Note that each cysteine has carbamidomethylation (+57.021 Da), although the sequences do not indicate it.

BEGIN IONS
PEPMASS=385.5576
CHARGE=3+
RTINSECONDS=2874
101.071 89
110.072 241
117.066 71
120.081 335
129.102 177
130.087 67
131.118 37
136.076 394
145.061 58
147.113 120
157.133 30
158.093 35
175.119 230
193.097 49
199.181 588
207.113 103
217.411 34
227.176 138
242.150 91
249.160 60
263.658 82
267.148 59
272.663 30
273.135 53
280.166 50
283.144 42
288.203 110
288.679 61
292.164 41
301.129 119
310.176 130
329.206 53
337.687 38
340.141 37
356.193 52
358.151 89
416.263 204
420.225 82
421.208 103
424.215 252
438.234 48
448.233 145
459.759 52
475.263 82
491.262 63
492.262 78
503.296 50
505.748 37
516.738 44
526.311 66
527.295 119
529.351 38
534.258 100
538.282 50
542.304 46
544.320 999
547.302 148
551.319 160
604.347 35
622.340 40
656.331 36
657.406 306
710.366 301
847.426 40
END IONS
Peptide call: QLQQLQQLR
Confidence in the match: 90%
Modifications: none; Theoretical neutral mass: 1153.6568 Da; Precursor error: -5.0 ppm; Intensity explained: 30%; Bonds covered: 6 of 8; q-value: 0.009; From protein: U4/U6.U5 tri-snRNP-associated protein 1 (Sart1, Q9Z315); Position in protein: 517-525; Species: Mus musculus; Residues the ladder does not order: Q1-L2
Annotated peaks: a1 = 101.071; y1-17 = 158.093; y1 = 175.119; b2 = 242.150; y4^2+ = 272.663; y2 = 288.203; y5^2+ = 329.206; y3 = 416.263; y4-18 = 526.311; y4-17 = 527.295; y4 = 544.320; y5 = 657.406
Further peaks fit a co-eluting peptide: YKQALLQYK [z=3] - y1 = 147.113; b2 = 292.164; y2 = 310.176; b3 = 420.225; y3 = 438.234; b4 = 491.262; y4 = 551.319; b5 = 604.347

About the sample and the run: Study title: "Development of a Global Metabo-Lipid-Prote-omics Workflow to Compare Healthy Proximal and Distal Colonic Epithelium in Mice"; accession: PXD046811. The analysed material came from Mus musculus. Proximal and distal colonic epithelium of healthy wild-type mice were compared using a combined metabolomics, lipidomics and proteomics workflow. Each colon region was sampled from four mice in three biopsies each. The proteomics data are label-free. Sample conditions: genotype: wild type; health: healthy. Proteolysis was carried out with trypsin. Measured on Q Exactive HF-X (HCD).